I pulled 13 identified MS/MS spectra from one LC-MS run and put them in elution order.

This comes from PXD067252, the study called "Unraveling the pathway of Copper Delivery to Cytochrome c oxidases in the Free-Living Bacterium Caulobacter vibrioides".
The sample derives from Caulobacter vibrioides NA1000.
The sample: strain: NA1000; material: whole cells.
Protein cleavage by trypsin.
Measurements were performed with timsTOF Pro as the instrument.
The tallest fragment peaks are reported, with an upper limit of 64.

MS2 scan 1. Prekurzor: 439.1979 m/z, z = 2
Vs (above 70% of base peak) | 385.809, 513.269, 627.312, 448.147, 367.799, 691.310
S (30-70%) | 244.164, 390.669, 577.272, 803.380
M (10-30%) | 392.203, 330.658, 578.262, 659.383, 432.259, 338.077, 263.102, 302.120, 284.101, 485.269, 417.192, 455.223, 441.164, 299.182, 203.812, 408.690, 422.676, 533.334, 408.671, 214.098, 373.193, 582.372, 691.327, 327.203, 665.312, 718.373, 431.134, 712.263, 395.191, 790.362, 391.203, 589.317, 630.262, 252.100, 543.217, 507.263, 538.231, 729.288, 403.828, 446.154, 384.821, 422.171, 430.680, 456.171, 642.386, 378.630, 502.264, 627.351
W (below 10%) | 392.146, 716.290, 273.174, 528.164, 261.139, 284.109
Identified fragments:
mz,ion
244.164,y2
391.203,y3
577.272,y5
691.310,y6
327.203,y3-CH4SO
373.193,y3-H2O
513.269,y5-CH4SO
627.312,y6-CH4SO
284.101,b2-NH3
430.680,prec-NH3++
Top hit: WNGEM[Oxidation]PK
Certainty: 90%

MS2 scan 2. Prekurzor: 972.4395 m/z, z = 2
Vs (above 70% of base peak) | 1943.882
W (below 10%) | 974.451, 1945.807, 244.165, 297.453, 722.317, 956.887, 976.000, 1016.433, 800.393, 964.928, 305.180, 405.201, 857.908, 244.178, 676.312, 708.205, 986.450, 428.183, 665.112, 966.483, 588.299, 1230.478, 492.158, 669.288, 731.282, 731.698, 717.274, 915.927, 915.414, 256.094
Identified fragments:
mz,ion
244.165,y2
588.299,y6
800.393,y15++
857.908,y16++
669.288,b6
1016.433,b9
722.317,b13++
1943.882,prec
Top hit: DNDAPRPYSPQDSEGAPK
Certainty: 90%

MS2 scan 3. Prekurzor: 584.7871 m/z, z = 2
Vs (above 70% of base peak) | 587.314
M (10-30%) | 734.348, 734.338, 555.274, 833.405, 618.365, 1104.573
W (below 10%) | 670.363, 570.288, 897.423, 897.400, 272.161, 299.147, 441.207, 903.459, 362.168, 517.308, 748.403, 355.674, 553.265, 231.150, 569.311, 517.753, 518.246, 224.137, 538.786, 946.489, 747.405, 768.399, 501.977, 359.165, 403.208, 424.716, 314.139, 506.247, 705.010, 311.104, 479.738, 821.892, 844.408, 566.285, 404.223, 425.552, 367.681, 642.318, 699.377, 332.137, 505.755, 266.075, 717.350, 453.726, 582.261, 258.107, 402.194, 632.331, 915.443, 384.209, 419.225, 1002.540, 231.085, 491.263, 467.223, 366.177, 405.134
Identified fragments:
mz,ion
419.225,y4
587.314,y6
734.348,y7
367.681,y7++
897.423,y8
505.755,y9++
272.161,b3
582.261,b5
402.194,y4-NH3
569.311,y6-H2O
570.288,y6-NH3
359.165,y7-NH3++
441.207,internal PASNA
Top hit: SALYM[Oxidation]PASNAK
Certainty: 99%

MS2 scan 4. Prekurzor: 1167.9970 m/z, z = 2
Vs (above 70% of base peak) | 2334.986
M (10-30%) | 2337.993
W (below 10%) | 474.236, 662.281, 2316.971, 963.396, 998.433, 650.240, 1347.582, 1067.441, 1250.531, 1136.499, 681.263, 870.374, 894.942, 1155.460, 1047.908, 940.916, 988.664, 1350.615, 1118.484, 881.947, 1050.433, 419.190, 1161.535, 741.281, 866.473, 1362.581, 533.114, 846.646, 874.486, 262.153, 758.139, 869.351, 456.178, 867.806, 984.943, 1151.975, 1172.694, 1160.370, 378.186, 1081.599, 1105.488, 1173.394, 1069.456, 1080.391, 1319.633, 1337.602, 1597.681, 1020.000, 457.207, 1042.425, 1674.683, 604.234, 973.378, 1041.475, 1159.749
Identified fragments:
mz,ion
262.153,y2
474.236,y4
662.281,y6
963.396,y9
1250.531,y12
1597.681,y15
456.178,b4
457.207,y4-NH3
650.240,b6-NH3
1067.441,b10-H2O
1155.460,b11-NH3
2334.986,prec
Top hit: EPNDPNAM[Oxidation]TVSTVDADGMPDSR
Certainty: 90%

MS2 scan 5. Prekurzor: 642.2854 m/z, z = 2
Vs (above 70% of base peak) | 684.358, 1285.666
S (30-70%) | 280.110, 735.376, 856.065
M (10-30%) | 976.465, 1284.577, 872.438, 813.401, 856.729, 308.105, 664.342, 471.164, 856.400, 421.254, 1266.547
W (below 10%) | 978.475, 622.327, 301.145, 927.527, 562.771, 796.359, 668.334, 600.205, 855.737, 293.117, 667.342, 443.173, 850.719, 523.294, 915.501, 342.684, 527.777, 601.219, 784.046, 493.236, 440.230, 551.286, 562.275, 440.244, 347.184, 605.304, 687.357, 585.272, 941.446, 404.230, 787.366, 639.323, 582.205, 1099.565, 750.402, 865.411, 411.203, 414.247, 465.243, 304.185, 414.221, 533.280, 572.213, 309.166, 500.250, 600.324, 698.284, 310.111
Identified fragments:
mz,ion
440.230,y3
684.358,y5
342.684,y5++
813.401,y6
976.465,y7
562.275,y8++
308.105,b2
471.164,b3
600.205,b4
667.342,y5-NH3
796.359,y6-NH3
582.205,b4-H2O
280.110,a2
443.173,a3
572.213,a4
Top hit: C[Carbamidomethyl]FYEPFHQR
Certainty: 99%

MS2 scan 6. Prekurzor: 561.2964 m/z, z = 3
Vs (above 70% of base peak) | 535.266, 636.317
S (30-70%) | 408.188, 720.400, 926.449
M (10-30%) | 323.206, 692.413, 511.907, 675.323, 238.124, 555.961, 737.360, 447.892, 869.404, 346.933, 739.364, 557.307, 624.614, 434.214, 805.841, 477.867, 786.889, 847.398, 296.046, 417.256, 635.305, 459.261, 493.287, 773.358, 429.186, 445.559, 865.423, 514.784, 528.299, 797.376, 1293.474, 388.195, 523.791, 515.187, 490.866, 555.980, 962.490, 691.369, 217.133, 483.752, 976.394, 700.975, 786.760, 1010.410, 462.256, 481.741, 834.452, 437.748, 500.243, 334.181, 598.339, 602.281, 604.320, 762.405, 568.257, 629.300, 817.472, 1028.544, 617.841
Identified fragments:
mz,ion
535.266,y5
636.317,y6
737.360,y7
865.423,y9
962.490,y10
481.741,y10++
720.400,b6
817.472,b7
437.748,b8++
523.791,b10++
847.398,y9-H2O
1028.544,b10-H2O
514.784,b10-H2O++
692.413,a6
Top hit: LAKPFYPGATTAMGTR
Certainty: 90%

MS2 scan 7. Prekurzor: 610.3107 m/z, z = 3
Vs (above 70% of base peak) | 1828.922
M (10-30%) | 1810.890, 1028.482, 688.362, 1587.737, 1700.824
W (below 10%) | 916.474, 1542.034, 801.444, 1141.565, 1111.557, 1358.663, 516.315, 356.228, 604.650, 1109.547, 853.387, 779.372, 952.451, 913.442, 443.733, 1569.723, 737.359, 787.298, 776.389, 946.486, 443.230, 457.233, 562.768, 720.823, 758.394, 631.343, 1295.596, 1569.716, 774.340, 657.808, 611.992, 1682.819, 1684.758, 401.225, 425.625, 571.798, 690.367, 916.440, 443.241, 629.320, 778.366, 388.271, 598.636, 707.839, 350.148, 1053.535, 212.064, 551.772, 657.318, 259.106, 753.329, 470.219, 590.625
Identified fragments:
mz,ion
516.315,y4
631.343,y5
688.362,y6
801.444,y7
401.225,y7++
916.474,y8
1053.535,y9
629.320,y11++
1358.663,y12
737.359,y13++
1587.737,y14
1700.824,y15
356.228,b3
776.389,b7
913.442,b8
457.233,b8++
1028.482,b9
1141.565,b10
657.318,b12++
1569.723,y14-H2O
1682.819,y15-H2O
758.394,b7-H2O
562.768,b10-NH3++
1295.596,b12-H2O
1828.922,prec
Top hit: KINDTFGHDIGDEVLR
Certainty: 99%

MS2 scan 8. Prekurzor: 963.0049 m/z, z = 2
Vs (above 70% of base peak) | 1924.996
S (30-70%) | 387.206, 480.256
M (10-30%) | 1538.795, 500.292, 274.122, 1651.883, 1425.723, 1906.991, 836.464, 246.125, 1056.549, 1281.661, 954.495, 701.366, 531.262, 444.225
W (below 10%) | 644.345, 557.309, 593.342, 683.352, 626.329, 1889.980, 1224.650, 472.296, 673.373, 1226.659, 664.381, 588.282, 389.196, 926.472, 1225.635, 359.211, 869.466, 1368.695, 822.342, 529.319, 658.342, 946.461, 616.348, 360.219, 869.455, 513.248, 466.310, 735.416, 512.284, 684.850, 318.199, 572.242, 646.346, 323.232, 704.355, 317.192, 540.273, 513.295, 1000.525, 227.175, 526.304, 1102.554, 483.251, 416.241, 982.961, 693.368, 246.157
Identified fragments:
mz,ion
246.157,y2
317.192,y3
480.256,y4
593.342,y5
664.381,y6
735.416,y7
836.464,y8
1056.549,y10
1224.650,y12
1281.661,y13
1368.695,y14
684.850,y14++
1425.723,y15
1538.795,y16
1651.883,y17
274.122,b2
387.206,b3
500.292,b4
557.309,b5
644.345,b6
701.366,b7
869.455,b9
926.472,b10
704.355,y15-H2O++
626.329,b6-H2O
683.352,b7-H2O
246.125,a2
359.211,a3
472.296,a4
529.319,a5
616.348,a6
673.373,a7
954.495,prec-NH3++
1924.996,prec
227.175,internal LI
Top hit: C[Carbamidomethyl]LIIGSGPAGYTAAIYAAR
Certainty: 99%

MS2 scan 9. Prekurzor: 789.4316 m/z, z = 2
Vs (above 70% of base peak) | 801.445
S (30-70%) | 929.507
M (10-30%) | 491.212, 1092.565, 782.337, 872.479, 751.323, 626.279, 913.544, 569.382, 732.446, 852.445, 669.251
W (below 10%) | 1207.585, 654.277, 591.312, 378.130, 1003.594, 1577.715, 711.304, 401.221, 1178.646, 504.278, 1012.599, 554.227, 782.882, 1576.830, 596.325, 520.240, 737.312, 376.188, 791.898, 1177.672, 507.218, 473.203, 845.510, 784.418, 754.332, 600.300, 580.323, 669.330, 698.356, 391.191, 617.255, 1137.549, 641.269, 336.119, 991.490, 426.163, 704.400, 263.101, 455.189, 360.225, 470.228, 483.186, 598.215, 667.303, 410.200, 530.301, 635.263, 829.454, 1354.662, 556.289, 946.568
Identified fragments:
mz,ion
569.382,y5
732.446,y6
845.510,y7
946.568,y8
1003.594,y9
1177.672,y11
580.323,y11-H2O++
470.228,b5-H2O
991.490,b10-H2O
Top hit: ETGLSSGTLYPLLAR
Certainty: 90%

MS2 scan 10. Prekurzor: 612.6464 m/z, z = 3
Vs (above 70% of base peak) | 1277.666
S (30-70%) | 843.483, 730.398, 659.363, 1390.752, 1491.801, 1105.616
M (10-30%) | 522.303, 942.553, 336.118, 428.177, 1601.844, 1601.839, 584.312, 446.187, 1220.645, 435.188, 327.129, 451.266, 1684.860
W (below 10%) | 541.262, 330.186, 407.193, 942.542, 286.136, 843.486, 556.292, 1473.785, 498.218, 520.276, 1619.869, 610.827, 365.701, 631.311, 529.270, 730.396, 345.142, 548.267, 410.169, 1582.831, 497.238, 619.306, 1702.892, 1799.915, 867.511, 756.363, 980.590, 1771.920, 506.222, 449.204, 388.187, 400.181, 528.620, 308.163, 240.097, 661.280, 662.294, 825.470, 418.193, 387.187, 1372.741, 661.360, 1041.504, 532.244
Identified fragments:
mz,ion
451.266,y3
522.303,y4
659.363,y5
330.186,y5++
730.398,y6
365.701,y6++
843.483,y7
942.553,y8
1105.616,y9
1220.645,y10
610.827,y10++
1277.666,y11
1390.752,y12
1491.801,y13
1619.869,y14
345.142,b3
446.187,b4
1372.741,y12-H2O
1473.785,y13-H2O
1601.844,y14-H2O
1702.892,y15-H2O
327.129,b3-H2O
428.177,b4-H2O
541.262,b5-H2O
418.193,a4
336.118,internal GDY
387.187,internal TIGD
435.188,internal GDYV
449.204,internal IGDY
Top hit: DTQTIGDYVLAHAYLR
Certainty: 99%

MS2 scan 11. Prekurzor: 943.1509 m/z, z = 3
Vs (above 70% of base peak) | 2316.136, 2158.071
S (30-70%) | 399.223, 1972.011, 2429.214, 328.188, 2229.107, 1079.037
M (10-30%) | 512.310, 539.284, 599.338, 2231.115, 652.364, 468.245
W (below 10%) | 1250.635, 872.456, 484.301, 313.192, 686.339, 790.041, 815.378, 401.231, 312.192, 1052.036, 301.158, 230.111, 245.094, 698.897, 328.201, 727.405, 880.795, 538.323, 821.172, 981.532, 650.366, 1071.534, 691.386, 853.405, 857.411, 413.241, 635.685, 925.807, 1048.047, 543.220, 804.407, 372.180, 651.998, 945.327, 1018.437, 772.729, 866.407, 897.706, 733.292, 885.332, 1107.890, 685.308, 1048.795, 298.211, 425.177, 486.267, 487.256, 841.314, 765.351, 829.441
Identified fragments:
mz,ion
650.366,y12++
698.897,y13++
1972.011,y18
2158.071,y20
2229.107,y21
2316.136,y22
2429.214,y23
1250.635,y24++
328.188,b3
399.223,b4
512.310,b5
599.338,b6
727.405,b8
652.364,b7-H2O
298.211,internal IAL
Top hit: DVIALSAGEPDFDTPDNIKNAAIEAIK
Certainty: 90%

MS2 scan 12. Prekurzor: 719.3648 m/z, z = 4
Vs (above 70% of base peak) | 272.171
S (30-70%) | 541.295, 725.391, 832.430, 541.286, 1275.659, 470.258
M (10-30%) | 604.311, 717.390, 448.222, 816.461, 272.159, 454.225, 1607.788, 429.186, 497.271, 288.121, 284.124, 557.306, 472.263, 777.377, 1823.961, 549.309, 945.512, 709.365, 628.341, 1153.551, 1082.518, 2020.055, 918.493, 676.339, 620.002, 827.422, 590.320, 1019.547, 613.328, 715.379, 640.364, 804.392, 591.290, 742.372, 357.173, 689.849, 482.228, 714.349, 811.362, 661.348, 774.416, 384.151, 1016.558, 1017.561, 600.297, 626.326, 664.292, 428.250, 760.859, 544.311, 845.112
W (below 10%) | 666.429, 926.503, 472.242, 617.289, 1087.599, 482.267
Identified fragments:
mz,ion
272.171,y2
557.306,y5
628.341,y6
725.391,y7
1082.518,y11
1153.551,y12
777.377,y16++
549.309,b6
717.390,b8
832.430,b9
945.512,b10
1016.558,b11
590.320,b12++
661.348,b14++
482.267,y4-H2O
1607.788,y17-NH3
804.392,y17-NH3++
284.124,internal PAD
384.151,internal GNDP
454.225,internal PAGLD
1017.561,b11 isotope
Top hit: AVAVHAPADLAYAASEALAAGNDPAGLDPR
Certainty: 90%
Further peaks fit a co-eluting peptide: AVADALVSQGVSQNVLGVDWK (3+, m/z 719.39): b4 357.173, b6 541.295, y5 604.311, b7 640.364, y7 816.461

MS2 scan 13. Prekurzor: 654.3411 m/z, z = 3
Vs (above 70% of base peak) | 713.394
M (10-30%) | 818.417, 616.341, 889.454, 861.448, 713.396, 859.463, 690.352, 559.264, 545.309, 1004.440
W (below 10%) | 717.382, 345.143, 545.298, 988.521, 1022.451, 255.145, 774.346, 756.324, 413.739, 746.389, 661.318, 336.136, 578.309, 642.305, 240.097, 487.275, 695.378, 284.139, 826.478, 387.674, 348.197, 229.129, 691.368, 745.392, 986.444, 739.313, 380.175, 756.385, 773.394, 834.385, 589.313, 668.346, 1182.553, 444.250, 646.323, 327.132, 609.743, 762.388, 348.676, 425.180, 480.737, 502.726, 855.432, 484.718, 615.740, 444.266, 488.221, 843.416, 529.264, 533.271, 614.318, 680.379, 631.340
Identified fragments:
mz,ion
444.250,y4
545.309,y5
616.341,y6
713.394,y7
826.478,y8
413.739,y8++
774.346,b8
1022.451,b10
255.145,y2-NH3
695.378,y7-H2O
348.197,y7-H2O++
345.143,b4-H2O
756.324,b8-H2O
1004.440,b10-H2O
284.139,internal PW
559.264,internal PWGAF
Top hit: STSSPWGAFTLIPATTAPR
Certainty: 90%